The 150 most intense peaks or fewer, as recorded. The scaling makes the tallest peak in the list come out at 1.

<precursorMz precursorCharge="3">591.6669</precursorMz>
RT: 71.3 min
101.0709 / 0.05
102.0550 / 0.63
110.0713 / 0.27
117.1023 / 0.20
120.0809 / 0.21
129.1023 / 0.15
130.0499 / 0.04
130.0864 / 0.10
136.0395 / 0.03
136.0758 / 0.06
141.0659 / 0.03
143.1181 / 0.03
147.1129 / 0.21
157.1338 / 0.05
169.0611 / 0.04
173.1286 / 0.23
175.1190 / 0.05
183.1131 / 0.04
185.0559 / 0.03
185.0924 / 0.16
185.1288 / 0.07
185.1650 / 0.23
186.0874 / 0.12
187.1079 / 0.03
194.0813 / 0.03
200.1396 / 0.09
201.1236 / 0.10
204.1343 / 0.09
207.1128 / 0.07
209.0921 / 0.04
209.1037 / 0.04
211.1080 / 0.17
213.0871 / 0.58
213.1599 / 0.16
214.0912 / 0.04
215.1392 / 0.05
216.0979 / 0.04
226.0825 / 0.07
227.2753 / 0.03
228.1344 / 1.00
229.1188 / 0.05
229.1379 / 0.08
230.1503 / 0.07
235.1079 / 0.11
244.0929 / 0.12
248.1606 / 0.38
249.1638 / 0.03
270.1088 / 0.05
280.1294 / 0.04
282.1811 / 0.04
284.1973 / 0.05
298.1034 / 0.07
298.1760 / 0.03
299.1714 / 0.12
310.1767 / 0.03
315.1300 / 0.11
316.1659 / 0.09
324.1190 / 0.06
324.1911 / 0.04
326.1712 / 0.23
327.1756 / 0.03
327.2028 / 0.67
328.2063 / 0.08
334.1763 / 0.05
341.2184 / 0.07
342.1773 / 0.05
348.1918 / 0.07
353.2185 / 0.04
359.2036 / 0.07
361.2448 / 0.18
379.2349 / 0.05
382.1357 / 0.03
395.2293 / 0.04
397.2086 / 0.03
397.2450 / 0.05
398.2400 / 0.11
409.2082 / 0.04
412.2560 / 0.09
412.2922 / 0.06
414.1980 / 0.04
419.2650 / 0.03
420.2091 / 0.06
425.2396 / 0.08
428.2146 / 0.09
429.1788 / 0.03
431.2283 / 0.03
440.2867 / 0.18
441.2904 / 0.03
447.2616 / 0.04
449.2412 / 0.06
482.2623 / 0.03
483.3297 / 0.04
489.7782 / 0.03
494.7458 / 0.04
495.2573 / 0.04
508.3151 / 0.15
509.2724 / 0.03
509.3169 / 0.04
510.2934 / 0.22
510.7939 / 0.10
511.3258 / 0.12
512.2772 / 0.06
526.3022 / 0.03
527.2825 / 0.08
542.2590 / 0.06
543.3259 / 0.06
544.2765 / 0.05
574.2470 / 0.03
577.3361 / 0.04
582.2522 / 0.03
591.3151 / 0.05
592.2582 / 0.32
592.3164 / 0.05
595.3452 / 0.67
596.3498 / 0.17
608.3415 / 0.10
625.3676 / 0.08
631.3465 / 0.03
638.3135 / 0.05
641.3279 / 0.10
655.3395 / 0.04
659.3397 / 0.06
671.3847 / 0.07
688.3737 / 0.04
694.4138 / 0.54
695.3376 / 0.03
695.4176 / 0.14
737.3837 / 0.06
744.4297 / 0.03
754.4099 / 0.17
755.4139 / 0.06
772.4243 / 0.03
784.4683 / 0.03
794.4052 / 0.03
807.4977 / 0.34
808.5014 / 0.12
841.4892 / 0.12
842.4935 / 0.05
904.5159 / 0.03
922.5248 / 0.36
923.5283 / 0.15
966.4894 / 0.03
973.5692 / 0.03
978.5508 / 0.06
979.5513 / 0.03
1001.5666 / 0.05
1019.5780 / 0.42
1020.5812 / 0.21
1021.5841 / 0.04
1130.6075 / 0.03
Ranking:
#1 VQVIANEPDLVSFLTK (0.99)
Theoretical neutral mass: 1771.9720 Da; Precursor mass error: +3.9 ppm; Intensity explained: 76%; Backbone bonds with an ion: 14 of 15; Cleavage: one end was not made by the enzyme
Peak labels:
- imm(Q), 101.0709
- imm(E), 102.0550
- imm(F), 120.0809
- y1-H2O, 129.1023
- y1-NH3, 130.0864
- y1, 147.1129
- internal IA-CO, 157.1338
- internal PD-CO, 185.0924
- internal IA, 185.1288
- internal VI-CO, 185.1650
- internal AN, 186.0874
- internal VS, 187.1079
- a2, 200.1396
- internal DL-CO, 201.1236
- internal SF-CO, 207.1128
- b2-NH3, 211.1080
- internal PD, 213.0871
- internal VI, 213.1599
- internal PD 13C, 214.0912
- internal LT, 215.1392
- internal NE-CO, 216.0979
- internal NE-H2O, 226.0825
- b2, 228.1344
- internal DL, 229.1188
- b2 13C, 229.1379
- y2-H2O, 230.1503
- internal SF, 235.1079
- internal NE, 244.0929
- y2, 248.1606
- y2 13C, 249.1638
- internal VIA, 284.1973
- y5++, 298.1760
- internal IAN, 299.1714
- b3-NH3, 310.1767
- internal ANE, 315.1300
- internal VSF-H2O, 316.1659
- internal PDL, 326.1712
- internal PDL 13C, 327.1756
- b3, 327.2028
- b3 13C, 328.2063
- internal VSF, 334.1763
- internal QVI, 341.2184
- internal SFL, 348.1918
- y3, 361.2448
- internal VIAN, 398.2400
- internal QVIA, 412.2560
- a4, 412.2922
- internal PDLV, 425.2396
- internal IANE, 428.2146
- b4, 440.2867
- b4 13C, 441.2904
- internal LVSF, 447.2616
- internal SFLT, 449.2412
- a5, 483.3297
- y4, 508.3151
- y4 13C, 509.3169
- y9++, 510.2934
- y9++ 13C, 510.7939
- b5, 511.3258
- y5-H2O, 577.3361
- y5, 595.3452
- y5 13C, 596.3498
- b6-NH3, 608.3415
- b6, 625.3676
- internal PDLVSF, 659.3397
- y6, 694.4138
- y6 13C, 695.4176
- b7-NH3, 737.3837
- b7, 754.4099
- b7 13C, 755.4139
- y7, 807.4977
- y7 13C, 808.5014
- y8-H2O, 904.5159
- y8, 922.5248
- y8 13C, 923.5283
- b9, 966.4894
- y9-H2O, 1001.5666
- y9, 1019.5780
- y9 13C, 1020.5812
- y9 13C2, 1021.5841
- y10-H2O, 1130.6075

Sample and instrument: Protease: trypsin. Peptides were fragmented with HCD.